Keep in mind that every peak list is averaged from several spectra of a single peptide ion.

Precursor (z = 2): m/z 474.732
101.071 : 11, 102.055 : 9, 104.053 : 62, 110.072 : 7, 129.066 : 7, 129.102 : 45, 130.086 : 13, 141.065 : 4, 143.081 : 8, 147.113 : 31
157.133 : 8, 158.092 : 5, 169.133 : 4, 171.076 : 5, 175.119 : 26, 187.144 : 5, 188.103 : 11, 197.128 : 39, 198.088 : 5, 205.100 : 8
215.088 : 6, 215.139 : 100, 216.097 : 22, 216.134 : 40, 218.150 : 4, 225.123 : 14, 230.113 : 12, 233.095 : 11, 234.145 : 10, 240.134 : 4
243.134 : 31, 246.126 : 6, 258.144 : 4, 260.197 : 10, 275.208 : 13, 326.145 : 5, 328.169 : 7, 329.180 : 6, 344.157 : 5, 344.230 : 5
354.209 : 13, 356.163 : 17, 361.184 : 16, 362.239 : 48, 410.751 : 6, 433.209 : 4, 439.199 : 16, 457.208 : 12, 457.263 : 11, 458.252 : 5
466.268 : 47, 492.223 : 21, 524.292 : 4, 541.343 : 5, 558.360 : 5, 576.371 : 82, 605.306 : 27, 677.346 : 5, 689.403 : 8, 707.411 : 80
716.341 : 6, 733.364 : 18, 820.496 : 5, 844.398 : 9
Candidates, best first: {"NTQLMGER": "99%"}
Modifications: none; Chemical formula: C37H65N13O14S; Calculated mass: 947.4495 Da; Explained intensity: 23%; Order taken from the database: N1-T2, G6-E7
Annotation:
101.071 : 11 imm. Q, 102.055 : 9 imm. E, 104.053 : 62 imm. M, 110.072 : 7 none, 129.066 : 7 none, 129.102 : 45 none, 130.086 : 13 none, 141.065 : 4 none, 143.081 : 8 none, 147.113 : 31 none
157.133 : 8 none, 158.092 : 5 y1-NH3, 169.133 : 4 none, 171.076 : 5 none, 175.119 : 26 y1, 187.144 : 5 none, 188.103 : 11 a2, 197.128 : 39 none, 198.088 : 5 b2-H2O, 205.100 : 8 none
215.088 : 6 none, 215.139 : 100 none, 216.097 : 22 b2, 216.134 : 40 none, 218.150 : 4 none, 225.123 : 14 none, 230.113 : 12 none, 233.095 : 11 none, 234.145 : 10 none, 240.134 : 4 none
243.134 : 31 none, 246.126 : 6 none, 258.144 : 4 none, 260.197 : 10 none, 275.208 : 13 none, 326.145 : 5 b3-H2O, 328.169 : 7 none, 329.180 : 6 none, 344.157 : 5 b3, 344.230 : 5 none
354.209 : 13 none, 356.163 : 17 none, 361.184 : 16 y3, 362.239 : 48 none, 410.751 : 6 none, 433.209 : 4 none, 439.199 : 16 none, 457.208 : 12 none, 457.263 : 11 none, 458.252 : 5 none
466.268 : 47 none, 492.223 : 21 y4, 524.292 : 4 none, 541.343 : 5 none, 558.360 : 5 none, 576.371 : 82 none, 605.306 : 27 y5, 677.346 : 5 none, 689.403 : 8 none, 707.411 : 80 none
716.341 : 6 y6-NH3, 733.364 : 18 y6, 820.496 : 5 none, 844.398 : 9 none

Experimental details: The origin of the sample is Escherichia coli. Ions fragmented via HCD.